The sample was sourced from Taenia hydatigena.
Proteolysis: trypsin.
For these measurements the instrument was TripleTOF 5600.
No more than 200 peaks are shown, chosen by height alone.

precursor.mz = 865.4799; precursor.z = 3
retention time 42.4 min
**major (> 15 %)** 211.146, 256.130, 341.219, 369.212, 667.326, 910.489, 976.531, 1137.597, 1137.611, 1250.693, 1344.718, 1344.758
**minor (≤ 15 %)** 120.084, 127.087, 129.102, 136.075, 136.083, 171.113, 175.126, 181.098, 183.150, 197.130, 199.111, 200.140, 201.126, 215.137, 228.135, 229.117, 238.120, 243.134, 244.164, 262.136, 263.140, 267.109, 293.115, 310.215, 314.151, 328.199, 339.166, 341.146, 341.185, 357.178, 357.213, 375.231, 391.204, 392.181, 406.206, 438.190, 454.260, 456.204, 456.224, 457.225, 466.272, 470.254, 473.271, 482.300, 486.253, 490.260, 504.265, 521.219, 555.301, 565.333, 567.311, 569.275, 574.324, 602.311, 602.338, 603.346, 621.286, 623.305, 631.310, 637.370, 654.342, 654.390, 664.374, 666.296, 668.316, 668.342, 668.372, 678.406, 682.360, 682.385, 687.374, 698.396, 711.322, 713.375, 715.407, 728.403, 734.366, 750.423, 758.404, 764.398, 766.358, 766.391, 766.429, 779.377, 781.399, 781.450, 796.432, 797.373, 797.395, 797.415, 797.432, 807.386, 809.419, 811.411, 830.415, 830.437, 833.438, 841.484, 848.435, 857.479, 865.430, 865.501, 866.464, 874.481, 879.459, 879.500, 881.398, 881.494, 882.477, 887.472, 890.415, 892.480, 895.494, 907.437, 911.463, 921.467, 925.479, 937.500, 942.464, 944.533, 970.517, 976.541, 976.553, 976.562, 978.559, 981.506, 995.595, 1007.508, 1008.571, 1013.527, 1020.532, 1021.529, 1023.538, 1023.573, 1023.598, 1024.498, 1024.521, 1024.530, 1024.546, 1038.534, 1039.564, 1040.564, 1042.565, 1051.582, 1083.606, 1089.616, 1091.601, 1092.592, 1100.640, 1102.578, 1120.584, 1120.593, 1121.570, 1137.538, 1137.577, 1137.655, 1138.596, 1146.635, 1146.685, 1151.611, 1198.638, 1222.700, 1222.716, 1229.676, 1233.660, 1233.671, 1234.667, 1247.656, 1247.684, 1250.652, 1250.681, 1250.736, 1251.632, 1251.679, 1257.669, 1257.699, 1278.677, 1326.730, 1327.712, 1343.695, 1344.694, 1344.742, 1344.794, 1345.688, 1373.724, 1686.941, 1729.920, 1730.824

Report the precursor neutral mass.
2593.418 Da, from (m/z − 1.00728) × 3.

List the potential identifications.
IPDKDIVELNIPTGIPLVYELDK - confident

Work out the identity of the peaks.
129.10 → y1-H2O
136.08 → immonium Y
183.15 → a2
211.15 → b2
238.12 → int(PTG-H2O)
256.13 → int(PTG)
262.14 → y2
339.17 → int(ELN-H2O)
341.22 → int(LNI)
357.18 → int(ELN)
357.21 → y3-H2O
369.21 → int(IPTG)
375.23 → y3
392.18 → int(VYE)
454.26 → b4
456.20 → int(PDKD)
457.23 → int(DIVE)
473.27 → int(PLVY)
486.25 → y4-H2O
504.27 → y4
521.22 → int(YELD)
664.37 → b6-H2O
667.33 → y5
682.39 → b6
766.39 → y6
781.45 → b7
892.48 → b8-H2O
910.49 → b8
976.53 → y8
1023.57 → b9
1089.62 → y9
1120.59 → b10-NH3
1137.61 → b10
1146.64 → y10
1222.70 → a11
1229.68 → y11-H2O
1233.66 → b11-NH3
1234.67 → b11-NH3 M+1
1247.68 → y11
1250.69 → b11
1326.73 → y12-H2O
1327.71 → y12-NH3
1344.74 → y12